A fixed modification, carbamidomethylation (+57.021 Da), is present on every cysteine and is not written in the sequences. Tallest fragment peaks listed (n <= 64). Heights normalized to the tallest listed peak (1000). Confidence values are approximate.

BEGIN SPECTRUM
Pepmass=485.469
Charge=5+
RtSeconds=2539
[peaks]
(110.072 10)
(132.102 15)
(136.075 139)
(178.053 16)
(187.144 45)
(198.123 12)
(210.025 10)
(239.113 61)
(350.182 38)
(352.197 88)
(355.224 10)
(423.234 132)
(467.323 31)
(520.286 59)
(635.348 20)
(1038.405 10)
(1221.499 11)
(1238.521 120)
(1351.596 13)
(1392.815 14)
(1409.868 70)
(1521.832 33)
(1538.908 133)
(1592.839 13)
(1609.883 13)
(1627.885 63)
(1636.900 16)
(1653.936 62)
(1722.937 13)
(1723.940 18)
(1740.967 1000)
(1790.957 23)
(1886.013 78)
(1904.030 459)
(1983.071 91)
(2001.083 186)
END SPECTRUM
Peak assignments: 132.10: y1, 1409.87: y12, 1538.91: y13, 1653.94: y14, 1740.97: y15, 1904.03: y16, 635.35: y16+++, 2001.08: y17, 239.11: b2, 352.20: b3, 423.23: b4, 520.29: b5, 1636.90: y14-NH3, 1723.94: y15-NH3, 1886.01: y16-H2O, 1983.07: y17-H2O, 110.07: Imm-H, 136.08: Imm-Y
Candidate: THLAPYSDELRQRLAARLEAL
Conf.: 90%
Next best: nothing close
PTMs: none
Formula: C106H175N33O32
Monoisotopic mass: 2422.3081 Da
Backbone bonds with an ion: 9 of 20
Protein's organism: Homo sapiens
Observed mass: 2422.309 Da
Order taken from the database: T1-H2, L10-A20

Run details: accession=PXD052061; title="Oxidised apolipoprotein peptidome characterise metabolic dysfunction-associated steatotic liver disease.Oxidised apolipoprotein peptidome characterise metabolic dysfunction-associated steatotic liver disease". The analysed material came from Homo sapiens. Sample details: material: serum. Proteolytic digestion was not part of the sample preparation. Acquired on Q Exactive.